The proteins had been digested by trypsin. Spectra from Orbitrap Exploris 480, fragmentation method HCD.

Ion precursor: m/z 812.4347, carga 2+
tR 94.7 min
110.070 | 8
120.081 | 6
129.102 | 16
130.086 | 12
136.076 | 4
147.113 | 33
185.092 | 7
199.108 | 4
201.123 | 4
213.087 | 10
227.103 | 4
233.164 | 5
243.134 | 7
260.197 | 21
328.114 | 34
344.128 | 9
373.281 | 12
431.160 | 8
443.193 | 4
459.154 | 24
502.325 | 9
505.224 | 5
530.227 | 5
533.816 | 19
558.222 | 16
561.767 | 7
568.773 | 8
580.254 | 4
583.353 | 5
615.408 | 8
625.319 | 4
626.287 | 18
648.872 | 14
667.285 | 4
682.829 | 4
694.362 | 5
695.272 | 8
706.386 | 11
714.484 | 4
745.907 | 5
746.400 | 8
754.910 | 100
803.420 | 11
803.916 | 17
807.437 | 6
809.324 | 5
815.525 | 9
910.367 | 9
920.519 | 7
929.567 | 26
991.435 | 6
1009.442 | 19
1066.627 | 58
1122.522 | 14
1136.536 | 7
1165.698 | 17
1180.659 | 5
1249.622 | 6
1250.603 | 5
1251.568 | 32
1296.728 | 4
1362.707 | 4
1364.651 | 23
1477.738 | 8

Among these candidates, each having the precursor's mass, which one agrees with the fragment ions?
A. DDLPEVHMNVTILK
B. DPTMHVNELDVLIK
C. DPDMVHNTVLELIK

It is C, DPDMVHNTVLELIK. The b and y ions that match come to 9 for A, 11 for B and 30 for C.

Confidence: 0.90
Interpreted peaks:
| m/z | ion |
|---|---|
| 147.113 | y1 |
| 260.197 | y2 |
| 373.281 | y3 |
| 502.325 | y4 |
| 615.408 | y5 |
| 815.525 | y7 |
| 929.567 | y8 |
| 1066.627 | y9 |
| 533.816 | y9 2+ |
| 1165.698 | y10 |
| 583.353 | y10 2+ |
| 1296.728 | y11 |
| 648.872 | y11 2+ |
| 706.386 | y12 2+ |
| 754.910 | y13 2+ |
| 213.087 | b2 |
| 328.114 | b3 |
| 459.154 | b4 |
| 558.222 | b5 |
| 809.324 | b7 |
| 910.367 | b8 |
| 1009.442 | b9 |
| 505.224 | b9 2+ |
| 1122.522 | b10 |
| 561.767 | b10 2+ |
| 1251.568 | b11 |
| 626.287 | b11 2+ |
| 1364.651 | b12 |
| 682.829 | b12 2+ |
| 1477.738 | b13 |
| 129.102 | y1-H2O |
| 130.086 | y1-NH3 |
| 745.907 | y13-H2O 2+ |
| 746.400 | y13-NH3 2+ |
| 991.435 | b9-H2O |
| 185.092 | a2 |
| 431.160 | a4 |
| 530.227 | a5 |
| 803.420 | prec-H2O 2+ |
| 803.916 | prec-NH3 2+ |
| 201.123 | internal-TV |
| 243.134 | internal-LE |
| 344.128 | internal-PDM |
| 443.193 | internal-PDMV |
| 580.254 | internal-PDMVH |
| 110.070 | imm H |